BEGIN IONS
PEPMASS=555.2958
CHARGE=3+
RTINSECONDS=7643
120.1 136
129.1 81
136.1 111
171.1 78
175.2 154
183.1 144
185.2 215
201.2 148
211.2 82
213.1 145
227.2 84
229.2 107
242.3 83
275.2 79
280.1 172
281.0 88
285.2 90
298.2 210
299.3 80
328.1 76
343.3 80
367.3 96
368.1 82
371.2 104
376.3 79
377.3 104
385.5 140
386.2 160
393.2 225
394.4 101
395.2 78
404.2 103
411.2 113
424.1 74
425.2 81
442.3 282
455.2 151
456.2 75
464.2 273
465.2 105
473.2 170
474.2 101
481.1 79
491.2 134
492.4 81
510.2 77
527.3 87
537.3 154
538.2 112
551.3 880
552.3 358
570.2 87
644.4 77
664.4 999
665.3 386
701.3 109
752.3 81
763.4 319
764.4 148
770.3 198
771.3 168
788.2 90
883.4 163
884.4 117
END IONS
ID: (+26)-EM(ox)TSPLSLVISAFAR
Posterior probability: 85%
Also possible: none
Precursor mass error: +0.3 ppm; Bond coverage: 10 of 14; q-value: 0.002; Neutral mass: 1662.866 Da; Order taken from the database: E1-T3, P5-L6, F13-A14
Annotation: y6 at 664.4, y5 at 551.3, y6 isotope at 665.3, y5 isotope at 552.3, y7 at 763.4, y4 at 464.2, y3 at 393.2, b4-18 at 473.2, y1 at 175.2, y7 isotope at 764.4, imm. F at 120.1, b4 at 491.2, b6 at 701.3, y4 isotope at 465.2, b3 at 404.2, b7 at 788.2, b5-18 at 570.2, a2 at 275.2

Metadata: Sample origin: Salmonella phage SPN3US. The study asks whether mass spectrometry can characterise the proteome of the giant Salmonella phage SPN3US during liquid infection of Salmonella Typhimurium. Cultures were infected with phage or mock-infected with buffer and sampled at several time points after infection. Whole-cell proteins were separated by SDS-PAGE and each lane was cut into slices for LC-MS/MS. The sample: material: cells; medium: M9CA medium with glucose. The peptides come from proteins digested with trypsin. The measurements were made on Orbitrap Fusion Lumos. The fragment scans are low resolution (about ±0.5 m/z).